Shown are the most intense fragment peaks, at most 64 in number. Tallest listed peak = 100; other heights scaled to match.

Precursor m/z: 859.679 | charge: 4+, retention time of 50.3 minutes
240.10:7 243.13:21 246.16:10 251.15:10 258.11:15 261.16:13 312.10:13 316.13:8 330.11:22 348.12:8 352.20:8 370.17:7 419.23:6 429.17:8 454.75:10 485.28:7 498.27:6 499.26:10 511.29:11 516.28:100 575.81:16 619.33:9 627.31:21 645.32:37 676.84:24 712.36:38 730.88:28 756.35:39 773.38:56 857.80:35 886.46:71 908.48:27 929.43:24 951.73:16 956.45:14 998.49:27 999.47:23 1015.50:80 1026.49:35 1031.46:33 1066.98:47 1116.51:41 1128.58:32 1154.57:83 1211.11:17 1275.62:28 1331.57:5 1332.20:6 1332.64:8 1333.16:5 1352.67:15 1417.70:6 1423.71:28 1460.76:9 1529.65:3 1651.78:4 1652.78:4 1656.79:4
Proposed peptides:
* ITHKGEIEIESDAPMKEQEAAIEIQEPSANK, probability 0.99
PTMs: none; Calculated monoisotopic mass: 3434.6875 Da; Bond coverage: 15 of 30; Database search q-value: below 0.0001; Organism: Mus musculus; Order taken from the database: I1-H3, K4-E8, P14-A21, S28-A29, N30-K31
Peaks accounted for: {"y2": 261.16, "y4": 419.23, "y5": 516.28, "y6": 645.32, "y7": 773.38, "y8": 886.46, "y9": 1015.50, "y10": 1128.58, "b3": 352.20, "b8": 908.48, "b8++": 454.75, "b9++": 511.29, "b10++": 575.81, "b11++": 619.33, "b12": 1352.67, "b12++": 676.84, "b13": 1423.71, "b13++": 712.36, "b21++": 1154.57, "b22++": 1211.11, "b23++": 1275.62, "y5-H2O": 498.27, "y5-NH3": 499.26, "y6-H2O": 627.31, "y7-NH3": 756.35, "y9-NH3": 998.49, "internal-EQ-H2O": 240.10, "internal-EI": 243.13, "internal-EQ": 258.11, "internal-PSAN": 370.17}

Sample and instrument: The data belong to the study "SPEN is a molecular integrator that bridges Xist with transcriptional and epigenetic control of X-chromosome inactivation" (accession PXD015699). Organism of origin: Mus musculus. Sample conditions: material: nuclear extract; extract: GFP-trap immunoprecipitate. Digestion of the proteins employed trypsin. Tandem mass spectra were obtained on Q Exactive HF-X by means of HCD fragmentation.